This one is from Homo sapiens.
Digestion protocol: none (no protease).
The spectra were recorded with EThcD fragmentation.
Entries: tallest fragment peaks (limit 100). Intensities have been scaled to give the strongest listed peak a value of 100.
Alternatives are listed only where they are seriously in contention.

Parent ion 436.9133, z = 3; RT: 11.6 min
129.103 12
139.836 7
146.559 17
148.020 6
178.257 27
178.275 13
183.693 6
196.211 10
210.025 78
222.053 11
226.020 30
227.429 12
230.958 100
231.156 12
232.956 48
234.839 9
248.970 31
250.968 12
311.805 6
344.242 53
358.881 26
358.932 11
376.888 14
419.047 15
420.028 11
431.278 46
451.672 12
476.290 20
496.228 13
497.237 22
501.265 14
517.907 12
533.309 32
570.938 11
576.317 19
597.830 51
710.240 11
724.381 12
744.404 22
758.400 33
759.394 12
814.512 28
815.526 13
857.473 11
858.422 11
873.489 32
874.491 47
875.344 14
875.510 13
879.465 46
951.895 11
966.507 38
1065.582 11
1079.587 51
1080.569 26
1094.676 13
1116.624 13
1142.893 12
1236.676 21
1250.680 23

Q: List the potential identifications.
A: GRISRARHNEL (confidence 99%)

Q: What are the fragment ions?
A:
231.156,c2
344.242,c3
431.278,c4
476.290,c8 2+
496.228,z4
497.237,z4+H
533.309,c9 2+
597.830,c10 2+
814.512,c7
879.465,z7
966.507,z8
1079.587,z9

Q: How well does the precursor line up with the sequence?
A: Since the calculated m/z is 436.9130, the error works out to +0.8 ppm.